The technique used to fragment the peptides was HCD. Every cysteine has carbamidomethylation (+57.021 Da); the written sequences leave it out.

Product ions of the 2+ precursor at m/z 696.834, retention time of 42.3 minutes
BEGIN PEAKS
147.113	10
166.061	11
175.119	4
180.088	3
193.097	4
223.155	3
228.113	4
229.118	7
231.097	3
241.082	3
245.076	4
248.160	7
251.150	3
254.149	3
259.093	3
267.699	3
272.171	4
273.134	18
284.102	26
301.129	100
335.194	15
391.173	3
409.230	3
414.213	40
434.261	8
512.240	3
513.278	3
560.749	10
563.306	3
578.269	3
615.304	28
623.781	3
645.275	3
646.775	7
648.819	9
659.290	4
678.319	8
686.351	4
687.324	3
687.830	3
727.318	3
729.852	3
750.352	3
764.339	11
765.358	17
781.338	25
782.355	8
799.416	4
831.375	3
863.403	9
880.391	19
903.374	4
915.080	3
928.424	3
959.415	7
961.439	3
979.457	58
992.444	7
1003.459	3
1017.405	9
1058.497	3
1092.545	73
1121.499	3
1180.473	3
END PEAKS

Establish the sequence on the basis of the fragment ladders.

The precursor appears at m/z 696.834 with charge 2+; its neutral mass is 1391.653 Da.

y series, C-terminal residue first, counted from water plus a proton (19.018):
y1 147.113: +128.095 = K
y2 248.160: +101.047 = T
y3 335.194: +87.034 = S
y4 434.261: +99.067 = V
y5 563.306: +129.045 = E
y6 678.319: +115.013 = D
y7 765.358: +87.039 = S
y8 880.391: +115.033 = D
y9 979.457: +99.066 = V
y10 1092.545: +113.088 = L/I
Last y ion to whole peptide (MH+): 300.12 = a gap consistent with H + Y, or N + W

b ladder, read from the N-terminal end, beginning with a proton (1.007):
b2 301.129: +300.122 = a gap consistent with H + Y, or N + W
b3 414.213: +113.084 = L/I
b4 513.278: +99.065 = V
b 959.415: +446.137 = a gap, left open
b 1058.497: +99.082 = V
End of the b ladder to MH+ - H2O: 316.15 = a gap, left open

Partial sequence: [300.122]LVDSDEVSTK. L = Leu or Ile.

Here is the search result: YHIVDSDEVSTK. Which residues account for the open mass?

The gap of 300.122 is YH, calculated 300.122.
Whole peptide: calculated 1391.657 Da, measured 1391.653.

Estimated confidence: high, 99%
Assignments: y1 = 147.113; y2 = 248.160; y3 = 335.194; y4 = 434.261; y5 = 563.306; y6 = 678.319; y7 = 765.358; y8 = 880.391; y9 = 979.457; y10 = 1092.545; y11²⁺ = 615.304; b2 = 301.129; b3 = 414.213; b4 = 513.278; b8 = 959.415; b9 = 1058.497; b11²⁺ = 623.781; y9-H2O = 961.439; a2 = 273.134; parent-H2O²⁺ = 687.830; internal HI-CO = 223.155; internal EV = 229.118; internal DE = 245.076; internal HI = 251.150